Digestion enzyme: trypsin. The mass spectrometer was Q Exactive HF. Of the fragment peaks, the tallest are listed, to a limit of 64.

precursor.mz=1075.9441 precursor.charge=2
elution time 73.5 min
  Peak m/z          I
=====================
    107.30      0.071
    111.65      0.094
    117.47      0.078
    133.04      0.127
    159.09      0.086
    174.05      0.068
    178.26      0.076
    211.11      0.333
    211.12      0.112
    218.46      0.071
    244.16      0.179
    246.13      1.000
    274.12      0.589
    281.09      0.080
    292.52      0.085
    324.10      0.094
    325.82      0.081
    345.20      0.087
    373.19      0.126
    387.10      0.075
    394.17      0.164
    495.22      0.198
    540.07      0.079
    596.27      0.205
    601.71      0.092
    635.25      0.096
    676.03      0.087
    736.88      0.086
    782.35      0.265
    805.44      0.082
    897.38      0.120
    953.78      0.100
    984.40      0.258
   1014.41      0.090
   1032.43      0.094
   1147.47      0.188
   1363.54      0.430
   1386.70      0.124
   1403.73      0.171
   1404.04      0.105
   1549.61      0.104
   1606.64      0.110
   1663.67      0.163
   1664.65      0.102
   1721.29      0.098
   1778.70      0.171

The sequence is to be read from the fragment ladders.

Precursor m/z = 1075.9441, charge = 2+, neutral mass = 2149.874 Da.

y fragments, read from the C-terminus, starting with one water and one proton (19.018):
y ion 394.17: +375.15 = an unread stretch
y ion 495.22: +101.05 = T
y ion 596.27: +101.05 = T
y ion 782.35: +186.08 = W
y ion 897.38: +115.03 = D
y ion 984.40: +87.02 = S
y ion 1147.47: +163.07 = Y
y ion 1363.54: +216.07 = a gap consistent with D + T, or E + S
y ion 1549.61: +186.07 = W
y ion 1606.64: +57.03 = G
y ion 1663.67: +57.03 = G
y ion 1778.70: +115.03 = D
From the end of the y ladder to the whole peptide (MH+): 372.18 = an unread stretch

b series from the N-terminal end, starting value H+ (1.007):
b2 274.12: +273.11 = a gap consistent with C(+57.02) + L/I, or S + W
b3 373.19: +99.07 = V

What the steps support is [273.11 Da]VDGGW[216.07 Da]YSDWTT[375.15 Da]; they leave the rest open.

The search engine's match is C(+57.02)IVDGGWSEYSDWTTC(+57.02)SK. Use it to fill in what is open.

- C(+57.02)I: calculated 273.115, observed 273.11
- SE: calculated 216.075, observed 216.07
- C(+57.02)SK: calculated 375.158, observed 375.15
The peptide's calculated mass is 2149.872 Da.

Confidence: high
Identified fragments:
a1: 133.04
Imm-W: 159.09
a2: 246.13
b2: 274.12
a3: 345.20
b3: 373.19
y3: 394.17
y4: 495.22
y5: 596.27
y6: 782.35
y7: 897.38
y8: 984.40
y9: 1147.47
y11: 1363.54
y12: 1549.61
y13: 1606.64
y14: 1663.67
y15: 1778.70